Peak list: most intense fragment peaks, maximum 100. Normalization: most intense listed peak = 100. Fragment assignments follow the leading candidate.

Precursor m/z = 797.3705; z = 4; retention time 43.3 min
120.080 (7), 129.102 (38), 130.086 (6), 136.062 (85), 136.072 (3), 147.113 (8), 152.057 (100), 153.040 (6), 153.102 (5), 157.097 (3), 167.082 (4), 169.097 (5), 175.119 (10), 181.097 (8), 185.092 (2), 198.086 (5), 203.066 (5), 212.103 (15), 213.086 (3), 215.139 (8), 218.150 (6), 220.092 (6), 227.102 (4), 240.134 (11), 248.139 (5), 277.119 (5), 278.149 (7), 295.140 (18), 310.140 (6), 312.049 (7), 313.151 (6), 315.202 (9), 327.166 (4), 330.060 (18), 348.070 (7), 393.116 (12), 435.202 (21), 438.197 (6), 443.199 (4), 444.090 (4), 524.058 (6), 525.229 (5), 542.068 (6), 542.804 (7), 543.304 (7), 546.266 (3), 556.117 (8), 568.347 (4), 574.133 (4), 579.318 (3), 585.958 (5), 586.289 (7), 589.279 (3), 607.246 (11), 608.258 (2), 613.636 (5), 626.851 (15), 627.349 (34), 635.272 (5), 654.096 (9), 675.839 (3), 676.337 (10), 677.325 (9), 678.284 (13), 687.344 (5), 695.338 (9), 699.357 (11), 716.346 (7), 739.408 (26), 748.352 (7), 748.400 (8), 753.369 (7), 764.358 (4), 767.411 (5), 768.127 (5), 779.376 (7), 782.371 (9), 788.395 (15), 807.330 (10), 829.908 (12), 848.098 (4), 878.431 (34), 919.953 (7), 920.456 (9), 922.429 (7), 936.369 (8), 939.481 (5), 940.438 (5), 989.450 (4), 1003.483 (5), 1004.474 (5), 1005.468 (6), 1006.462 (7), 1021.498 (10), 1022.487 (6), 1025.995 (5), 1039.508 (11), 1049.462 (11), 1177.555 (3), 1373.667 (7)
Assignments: y1-H2O = 129.102, y1-NH3 = 130.086, y1 = 147.113, y2 = 218.150, b2-H2O = 240.134, internal PPD = 310.140, b3-H2O = 327.166, internal PNT(ph) = 393.116, y4 = 435.202, internal PPDQ = 438.197, y10++ = 525.229, internal PPSTPV = 579.318, y17+++ = 585.958, y17+++ isotope = 586.289, y11++ = 589.279, y6 = 607.246, y7 = 678.284, y13++ = 687.344, b7-H2O = 764.358, b7 = 782.371, y8 = 807.330, y16++ = 829.908, y17++ = 878.431, y18-H3PO4++ = 919.953, y18-H3PO4++ isotope = 920.456, b9-H2O = 922.429, y9 = 936.369, b9 = 940.438, b19++ = 1005.468, b10-H2O = 1021.498, b10-NH3 = 1022.487, b10 = 1039.508, y10 = 1049.462, y11 = 1177.555, y13 = 1373.667
Best match: EKSPPDQSAVPNT(ph)PPSTPVKLEEAGDGC(cam)AK (prob. 99%)
Precursor mass error: -1.8 ppm
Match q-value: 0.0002
Stretches of unproven order: E1-Q7, S8-A9, P11-T13, P15-T17, P18-V19, G25-D26, G27-C28

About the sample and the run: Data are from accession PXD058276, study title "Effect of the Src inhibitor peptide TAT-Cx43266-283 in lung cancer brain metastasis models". Sample source (organism): Mus musculus. Recorded for this sample: extract: phosphopeptides (titanium dioxide enrichment). The protein sample was treated with trypsin for digestion. Tandem mass spectra were obtained on Q Exactive.